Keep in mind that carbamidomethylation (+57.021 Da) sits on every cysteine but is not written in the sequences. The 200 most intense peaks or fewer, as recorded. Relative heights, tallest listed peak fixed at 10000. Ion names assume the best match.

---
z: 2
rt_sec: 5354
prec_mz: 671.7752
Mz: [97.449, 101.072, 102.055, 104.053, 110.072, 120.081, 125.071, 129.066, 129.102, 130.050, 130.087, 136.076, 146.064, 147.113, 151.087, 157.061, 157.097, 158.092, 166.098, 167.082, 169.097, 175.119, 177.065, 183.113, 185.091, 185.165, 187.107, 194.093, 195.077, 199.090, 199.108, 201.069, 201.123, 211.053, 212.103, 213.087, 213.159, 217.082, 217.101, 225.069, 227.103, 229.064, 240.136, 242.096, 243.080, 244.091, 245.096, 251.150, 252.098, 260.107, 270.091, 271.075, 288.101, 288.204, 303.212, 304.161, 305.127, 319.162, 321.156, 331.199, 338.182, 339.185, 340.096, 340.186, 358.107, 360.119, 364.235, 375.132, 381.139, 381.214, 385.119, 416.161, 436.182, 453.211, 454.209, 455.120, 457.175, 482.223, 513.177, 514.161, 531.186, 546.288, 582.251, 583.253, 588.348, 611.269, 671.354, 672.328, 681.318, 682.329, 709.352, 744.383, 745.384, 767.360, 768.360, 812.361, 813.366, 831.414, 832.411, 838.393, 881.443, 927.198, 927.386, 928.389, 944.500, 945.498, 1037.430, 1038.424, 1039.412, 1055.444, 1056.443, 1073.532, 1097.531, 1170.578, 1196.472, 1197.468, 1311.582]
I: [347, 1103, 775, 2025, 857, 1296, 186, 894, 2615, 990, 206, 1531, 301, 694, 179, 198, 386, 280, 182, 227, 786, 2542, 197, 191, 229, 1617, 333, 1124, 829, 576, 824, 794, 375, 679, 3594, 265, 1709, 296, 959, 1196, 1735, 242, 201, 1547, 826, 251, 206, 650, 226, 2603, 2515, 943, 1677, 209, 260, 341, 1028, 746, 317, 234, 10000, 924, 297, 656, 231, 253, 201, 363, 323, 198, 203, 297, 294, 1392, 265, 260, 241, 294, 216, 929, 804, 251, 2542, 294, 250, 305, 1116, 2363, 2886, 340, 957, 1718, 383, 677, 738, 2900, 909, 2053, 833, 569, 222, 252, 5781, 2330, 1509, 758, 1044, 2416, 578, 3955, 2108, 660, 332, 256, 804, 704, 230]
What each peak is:
y(1) +R: 175.119
y(2) +Y: 338.182
y(3) +D: 453.211
y(4) +E: 582.251
y(5) +V: 681.318
y(6) +M: 812.361
y(7) +D: 927.386
y(8) +Q: 1055.444
b(1) +(+42.01)-N: 157.061
b(2) +M: 288.101
b(3) +Q: 416.161
b(4) +D: 531.186
y(1)-NH3: 158.092
y(2)-NH3: 321.156
y(3)-NH3: 436.182
y(8)-H2O: 1037.430
y(8)-NH3: 1038.424
b(2)-H2O: 270.091
b(2)-NH3: 271.075
b(4)-H2O: 513.177
b(4)-NH3: 514.161
a(1): 129.066
a(2): 260.107
internal QD: 244.091
internal MQD: 375.132
imm. Q: 101.072
imm. E: 102.055
imm. M: 104.053
imm. Y: 136.076
y(2) iso1: 339.185
y(4) iso1: 583.253
y(6) iso1: 813.366
y(7) iso1: 928.389
y(8) iso1: 1056.443
Proposed sequence: (+42.01)-NMQDMVEDYR
Probability correct: 0.60

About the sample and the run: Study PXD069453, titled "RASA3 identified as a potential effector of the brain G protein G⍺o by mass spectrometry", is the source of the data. The sample derives from Mus musculus. Proteolytic enzyme: trypsin. For these measurements the instrument was Q Exactive Plus.